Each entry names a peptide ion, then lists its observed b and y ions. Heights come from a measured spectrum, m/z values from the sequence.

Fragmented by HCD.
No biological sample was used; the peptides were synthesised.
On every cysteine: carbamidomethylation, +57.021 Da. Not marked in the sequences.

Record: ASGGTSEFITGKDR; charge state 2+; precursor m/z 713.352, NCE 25
	159.076   0.065 b2
	175.119   0.283 y1
	216.098   0.012 b3
	273.119   0.066 b4
	290.146   0.137 y2
	374.167   0.116 b5
	418.241   0.055 y3
	418.735   0.010 y7++
	461.199   0.038 b6
	475.262   0.323 y4
	483.256   0.014 y8++
	526.772   0.104 y9++
	568.783   0.010 b12++
	576.310   0.714 y5
	577.296   0.259 y10++
	590.242   0.113 b7
	605.807   0.267 y11++
	634.318   1.000 y12++
	677.833   0.651 y13++
	689.394   0.446 y6
	737.310   0.112 b8
	836.462   0.655 y7
	850.394   0.081 b9
	951.442   0.037 b10
	965.505   0.288 y8
	1052.537   0.520 y9
	1136.558   0.031 b12
	1153.585   0.139 y10
	1210.606   0.044 y11
	1251.585   0.147 b13
	1267.628   0.122 y12

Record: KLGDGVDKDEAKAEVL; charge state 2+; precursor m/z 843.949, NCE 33
	132.102   0.081 y1
	231.170   0.215 y2
	242.186   0.285 b2
	299.208   0.090 b3
	360.213   0.059 y3
	414.235   0.407 b4
	529.262   0.079 b10++
	559.345   0.074 y5
	628.828   0.481 b12++
	664.346   0.561 b13++
	685.352   0.344 b7
	728.868   1.000 b14++
	778.402   0.716 b15++
	813.446   0.153 b8
	928.473   0.096 b9
	1002.547   0.087 y9
	1128.553   0.219 b11
	1256.648   0.083 b12

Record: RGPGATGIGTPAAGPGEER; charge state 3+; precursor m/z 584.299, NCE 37
	175.119   0.150 y1
	214.130   0.013 b2
	294.143   0.147 y5++
	299.159   0.046 b7++
	304.162   0.218 y2
	322.654   0.047 y6++
	355.701   0.030 b8++
	368.204   0.028 b4
	384.212   0.048 b9++
	433.204   0.037 y3
	434.735   0.047 b10++
	439.241   0.065 b5
	442.217   0.329 y9++
	490.226   0.109 y4
	492.741   0.021 y10++
	540.289   0.071 b6
	554.299   0.014 b13++
	587.278   0.424 y5
	597.310   0.708 b7
	644.300   0.765 y6
	710.394   0.374 b8
	715.337   0.925 y7
	767.416   0.503 b9
	786.374   0.608 y8
	868.464   0.515 b10
	883.427   1.000 y9
	984.474   0.033 y10
	1036.553   0.023 b12
	1041.496   0.074 y11
	1107.591   0.016 b13
	1164.612   0.020 b14

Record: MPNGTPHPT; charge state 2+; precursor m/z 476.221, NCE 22
	120.066   0.191 y1
	217.118   0.407 y2
	229.101   0.051 b2
	343.143   0.032 b3
	368.166   0.042 b7++
	410.701   1.000 y8++
	451.230   0.079 y4
	501.213   0.056 b5
	609.299   0.076 y6
	723.342   0.274 y7
	735.324   0.396 b7
	820.395   0.307 y8

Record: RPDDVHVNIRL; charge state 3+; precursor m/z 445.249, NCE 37
	132.102   0.020 y1
	254.161   0.031 b2
	288.203   0.045 y2
	360.675   0.078 b6++
	369.188   0.103 b3
	376.232   0.159 y6++
	401.287   0.040 y3
	410.209   0.014 b7++
	425.767   0.021 y7++
	484.215   1.000 b4
	515.330   0.310 y4
	523.773   0.007 b9++
	540.793   0.005 y9++
	583.283   0.377 b5
	589.320   0.010 y10++
	614.398   0.440 y5
	720.342   0.063 b6
	751.457   0.076 y6
	850.526   0.011 y7
	965.553   0.007 y8
	1080.580   0.009 y9
	1177.632   0.005 y10

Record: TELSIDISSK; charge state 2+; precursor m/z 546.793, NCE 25
	147.113   0.005 y1
	231.098   0.841 b2
	234.145   0.019 y2
	321.177   0.061 y3
	344.182   0.109 b3
	375.206   0.005 y7++
	431.214   0.036 b4
	431.748   0.049 y8++
	434.261   0.054 y4
	496.269   0.004 y9++
	549.288   0.116 y5
	659.325   0.009 b6
	662.372   0.152 y6
	749.404   0.604 y7
	862.488   1.000 y8
	991.531   0.036 y9